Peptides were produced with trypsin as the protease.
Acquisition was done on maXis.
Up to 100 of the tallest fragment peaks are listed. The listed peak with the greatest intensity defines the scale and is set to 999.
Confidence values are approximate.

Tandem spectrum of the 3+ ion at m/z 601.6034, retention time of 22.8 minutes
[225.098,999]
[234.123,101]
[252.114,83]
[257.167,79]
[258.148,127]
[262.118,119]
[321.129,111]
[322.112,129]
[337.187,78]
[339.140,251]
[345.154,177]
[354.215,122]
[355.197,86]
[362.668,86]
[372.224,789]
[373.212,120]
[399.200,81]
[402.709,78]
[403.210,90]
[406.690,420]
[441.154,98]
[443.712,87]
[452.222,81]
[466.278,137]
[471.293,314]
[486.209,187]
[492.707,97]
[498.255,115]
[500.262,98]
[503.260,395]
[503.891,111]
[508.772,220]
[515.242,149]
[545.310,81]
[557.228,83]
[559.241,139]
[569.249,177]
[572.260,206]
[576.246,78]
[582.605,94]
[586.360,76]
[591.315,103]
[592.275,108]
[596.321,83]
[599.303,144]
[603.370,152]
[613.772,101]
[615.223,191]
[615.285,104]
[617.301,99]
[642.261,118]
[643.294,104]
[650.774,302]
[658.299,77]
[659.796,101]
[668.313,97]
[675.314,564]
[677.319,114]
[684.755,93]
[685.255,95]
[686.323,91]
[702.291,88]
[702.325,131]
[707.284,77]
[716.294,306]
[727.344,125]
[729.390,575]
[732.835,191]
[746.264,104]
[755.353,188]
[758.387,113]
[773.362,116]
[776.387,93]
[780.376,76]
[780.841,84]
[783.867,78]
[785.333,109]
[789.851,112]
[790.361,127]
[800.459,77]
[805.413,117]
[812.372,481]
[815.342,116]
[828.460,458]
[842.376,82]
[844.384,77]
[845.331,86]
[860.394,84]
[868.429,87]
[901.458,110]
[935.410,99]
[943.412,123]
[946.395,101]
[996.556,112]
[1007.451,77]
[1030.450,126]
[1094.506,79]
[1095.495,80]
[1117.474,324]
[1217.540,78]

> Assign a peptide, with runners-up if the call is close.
{"SHNFTVSSMHGDMPQK": "high, 99%"}

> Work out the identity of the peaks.
225.098: b2+, 372.224: y3+, 675.314: y6+, 812.372: y7+, 406.690: y7++, 503.260: y4+, 1117.474: y10+, 716.294: b13++, 650.774: b12++, 339.140: b3+, 732.835: y13++, 755.353: b7-H2O+, 486.209: b4+, 569.249: b5-H2O+, 559.241: y10++, 322.112: b3-NH3+, 258.148: y2-NH3+, 1030.450: y9+, 943.412: y8+, 354.215: y3-H2O+, 262.118: internal-NF, 642.261: b12-NH3++, 773.362: b7+, 789.851: y14++, 321.129: b3-H2O+, 234.123: internal-NF-CO, 441.154: internal-MHGD, 668.313: b6-H2O+, 686.323: b6+, 355.197: y3-NH3+, 860.394: b8+, 780.841: y14-H2O++, 842.376: b8-H2O+, 707.284: b13-H2O++

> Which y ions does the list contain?
y3, y4, y6, y7, y8, y9, y10, y13 and y14.

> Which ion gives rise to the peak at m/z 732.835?
The peak at m/z 732.835 is y13++: the last 13 residues (FTVSSMHGDMPQK), charge 2+.